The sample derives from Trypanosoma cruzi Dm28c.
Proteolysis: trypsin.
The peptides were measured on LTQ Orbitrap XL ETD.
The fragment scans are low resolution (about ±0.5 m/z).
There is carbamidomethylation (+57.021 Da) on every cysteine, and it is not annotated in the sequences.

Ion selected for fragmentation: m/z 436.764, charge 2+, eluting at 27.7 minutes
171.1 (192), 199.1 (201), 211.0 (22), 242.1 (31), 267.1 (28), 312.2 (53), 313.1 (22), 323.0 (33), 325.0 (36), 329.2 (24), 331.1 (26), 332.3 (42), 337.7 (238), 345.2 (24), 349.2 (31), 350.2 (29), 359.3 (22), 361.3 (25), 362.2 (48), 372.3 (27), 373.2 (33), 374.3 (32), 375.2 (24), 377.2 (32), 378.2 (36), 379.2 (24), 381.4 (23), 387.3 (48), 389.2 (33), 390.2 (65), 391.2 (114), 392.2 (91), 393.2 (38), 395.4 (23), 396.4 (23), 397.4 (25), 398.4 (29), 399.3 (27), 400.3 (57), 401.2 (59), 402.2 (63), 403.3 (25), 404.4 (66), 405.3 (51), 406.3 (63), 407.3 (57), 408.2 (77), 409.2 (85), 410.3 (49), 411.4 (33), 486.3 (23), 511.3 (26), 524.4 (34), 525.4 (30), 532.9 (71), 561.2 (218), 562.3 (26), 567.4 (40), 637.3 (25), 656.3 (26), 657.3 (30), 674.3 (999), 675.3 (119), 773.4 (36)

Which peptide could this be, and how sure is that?
VVLQANTK (probable, 95%)

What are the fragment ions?
171.1 a2; 199.1 b2; 312.2 b3; 337.7 y6(2+); 362.2 y3; 511.3 b5; 561.2 y5; 562.3 y5 iso1; 656.3 y6-H2O; 657.3 y6-NH3; 674.3 y6; 675.3 y6 iso1; 773.4 y7

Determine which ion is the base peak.
At m/z 674.3: y6, corresponding to the last 6 residues (LQANTK), charge 1+.

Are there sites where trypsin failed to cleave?
None were missed.

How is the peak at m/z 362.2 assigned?
The signal at m/z 362.2 corresponds to y3, namely the last 3 residues (NTK), charge 1+.

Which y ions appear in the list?
y3, y5, y6 and y7.